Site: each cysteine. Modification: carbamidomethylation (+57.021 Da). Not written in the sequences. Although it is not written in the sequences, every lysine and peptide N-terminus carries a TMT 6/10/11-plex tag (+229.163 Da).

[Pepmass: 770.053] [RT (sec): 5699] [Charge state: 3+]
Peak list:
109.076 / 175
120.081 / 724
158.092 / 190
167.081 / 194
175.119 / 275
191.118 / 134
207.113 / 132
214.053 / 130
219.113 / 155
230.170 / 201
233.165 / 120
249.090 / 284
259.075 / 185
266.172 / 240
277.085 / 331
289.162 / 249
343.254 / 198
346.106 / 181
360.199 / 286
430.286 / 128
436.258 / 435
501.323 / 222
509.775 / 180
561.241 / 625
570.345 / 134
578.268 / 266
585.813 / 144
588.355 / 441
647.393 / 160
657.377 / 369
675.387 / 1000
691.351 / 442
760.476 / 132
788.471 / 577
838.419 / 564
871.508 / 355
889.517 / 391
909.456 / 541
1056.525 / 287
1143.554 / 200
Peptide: LSASSLTM[+15.9949]ESFAFLW[+31.9898]AGGR (90%)
Formula: C100[13C]4H159N24[15N]O32S
Calculated monoisotopic mass: 2307.1408 Da
Bond coverage: 16 of 18
Species: Mus musculus
Neutral mass: 2307.137 Da
Order not fixed by the main ion series: M8-E9
Peaks accounted for: 175.119 [y_1], 289.162 [y_3], 360.199 [y_4], 578.268 [y_5], 691.351 [y_6], 838.419 [y_7], 909.456 [y_8], 1056.525 [y_9], 1143.554 [y_10], 343.254 [b_1], 430.286 [b_2], 501.323 [b_3], 588.355 [b_4], 675.387 [b_5], 788.471 [b_6], 889.517 [b_7], 158.092 [y_1-NH3], 561.241 [y_5-NH3], 570.345 [b_4-H2O], 657.377 [b_5-H2O], 871.508 [b_7-H2O], 647.393 [a_5], 760.476 [a_6], 191.118 [int(FA-CO)], 219.113 [int(FA)], 249.090 [int(TM[+15.9949])], 259.075 [int(M[+15.9949]E-H2O)], 277.085 [int(M[+15.9949]E)], 120.081 [F immonium], 230.170 [whole tag]

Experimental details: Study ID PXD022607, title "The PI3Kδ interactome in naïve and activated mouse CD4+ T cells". The sample analysed here came from Mus musculus. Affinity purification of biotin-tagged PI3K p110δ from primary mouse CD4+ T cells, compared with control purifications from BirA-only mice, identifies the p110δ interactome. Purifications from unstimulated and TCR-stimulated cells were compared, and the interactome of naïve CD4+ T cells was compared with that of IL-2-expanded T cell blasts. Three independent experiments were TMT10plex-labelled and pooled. Sample conditions: material: CD4+ T cell blasts; extract: streptavidin affinity purification; mixed: p110δ-AviTag vs control pull-down, unstimulated vs TCR-stimulated. Cleaved with trypsin. Note that the data were acquired on Q Exactive Plus with HCD fragmentation.